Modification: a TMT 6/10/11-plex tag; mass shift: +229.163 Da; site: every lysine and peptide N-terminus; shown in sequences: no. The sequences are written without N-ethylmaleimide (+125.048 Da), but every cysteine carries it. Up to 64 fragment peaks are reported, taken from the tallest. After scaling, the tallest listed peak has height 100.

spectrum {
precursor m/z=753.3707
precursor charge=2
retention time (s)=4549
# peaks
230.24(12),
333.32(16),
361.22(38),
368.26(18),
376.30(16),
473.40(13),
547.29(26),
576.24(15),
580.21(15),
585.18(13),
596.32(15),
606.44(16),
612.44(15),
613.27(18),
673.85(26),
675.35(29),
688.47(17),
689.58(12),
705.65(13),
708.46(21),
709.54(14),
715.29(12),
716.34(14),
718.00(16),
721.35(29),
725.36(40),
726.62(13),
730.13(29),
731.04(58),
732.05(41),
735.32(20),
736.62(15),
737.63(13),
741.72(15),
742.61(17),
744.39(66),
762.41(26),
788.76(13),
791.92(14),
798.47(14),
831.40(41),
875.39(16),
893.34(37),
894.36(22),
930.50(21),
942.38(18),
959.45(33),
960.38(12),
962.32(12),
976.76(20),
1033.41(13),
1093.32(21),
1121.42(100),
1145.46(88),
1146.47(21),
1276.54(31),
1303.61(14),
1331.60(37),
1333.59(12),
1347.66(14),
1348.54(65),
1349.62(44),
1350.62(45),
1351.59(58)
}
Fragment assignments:
y4 613.27
y6 831.40
y7 959.45
y8 1145.46
b1 361.22
b2 547.29
b3 675.35
b4 762.41
b5 893.34
b6 1121.42
b8 1331.60
y3-NH3 368.26
y4-NH3 596.32
y7-NH3 942.38
b5-H2O 875.39
a1 333.32
a8 1303.61
b5 iso1 894.36
y7 iso1 960.38
y8 iso1 1146.47
Best match: MWQSMCPLR
Assignment confidence: 99%
Elemental formula: C63[13C]4H105N16[15N]O16S3 | Bonds covered: 7 of 8 | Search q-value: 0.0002 | From protein: U5 small nuclear ribonucleoprotein 200 kDa helicase (Snrnp200, Q6P4T2) | Protein positions: 1122-1130 | Organism: Mus musculus | Precursor neutral mass: 1504.727 Da

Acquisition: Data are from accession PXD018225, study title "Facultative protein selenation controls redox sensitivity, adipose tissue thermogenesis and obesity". This sample is of Mus musculus origin. The sample was digested using trypsin. Fragment spectra were generated by CID and measured on LTQ Orbitrap Velos. The fragment scans are low resolution (about ±0.5 m/z).